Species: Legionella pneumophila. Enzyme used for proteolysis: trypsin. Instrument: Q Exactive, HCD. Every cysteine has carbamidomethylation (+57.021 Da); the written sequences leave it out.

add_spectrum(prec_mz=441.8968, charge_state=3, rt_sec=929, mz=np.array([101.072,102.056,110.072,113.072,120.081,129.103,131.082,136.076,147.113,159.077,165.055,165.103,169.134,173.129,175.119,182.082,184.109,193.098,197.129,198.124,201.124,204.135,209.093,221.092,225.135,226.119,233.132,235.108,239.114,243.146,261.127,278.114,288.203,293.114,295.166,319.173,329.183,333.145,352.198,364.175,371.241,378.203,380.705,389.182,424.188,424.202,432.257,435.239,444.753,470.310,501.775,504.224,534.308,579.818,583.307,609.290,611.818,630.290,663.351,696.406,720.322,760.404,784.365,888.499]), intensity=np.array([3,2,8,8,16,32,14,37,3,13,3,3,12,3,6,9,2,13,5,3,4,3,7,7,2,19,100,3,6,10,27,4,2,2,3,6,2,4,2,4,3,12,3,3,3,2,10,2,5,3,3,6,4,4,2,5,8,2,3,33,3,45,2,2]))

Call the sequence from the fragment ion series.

A neutral mass of 1322.669 Da follows from the precursor at m/z 441.8968 with charge 3+.

Beginning at water plus a proton (19.018), read the y ions from the C-terminus:
y1 175.119: +156.101 = R
y2 288.203: +113.084 = L/I
y3 435.239: +147.036 = M(+15.99)
y4 534.308: +99.069 = V
y5 663.351: +129.043 = E
y6 760.404: +97.053 = P
y7 888.499: +128.095 = K
From the last y ion to the whole peptide (MH+): 435.18 = a stretch that the mass alone does not identify

These steps get as far as [435.18]KPEVM[+15.9949]LR, leaving the gaps open. Mass does not tell L from I, so L stands for either.

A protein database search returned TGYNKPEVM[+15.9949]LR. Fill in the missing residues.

TGYN weighs 435.175, for the gap of 435.18.
Total: 1322.665 Da calculated, 1322.669 Da from the precursor.

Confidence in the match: near certain
Labelled peaks: E immonium at 102.056; a2 at 131.082; Y immonium at 136.076; b2 at 159.077; y1 at 175.119; y2 at 288.203; y3-CH4SO at 371.241; y6^2 at 380.705; y3 at 435.239; y7^2 at 444.753; y4-CH4SO at 470.310; y8^2 at 501.775; y4 at 534.308; y10-CH4SO^2 at 579.818; y9^2 at 583.307; y10^2 at 611.818; y5 at 663.351; y6-CH4SO at 696.406; y6 at 760.404; y7 at 888.499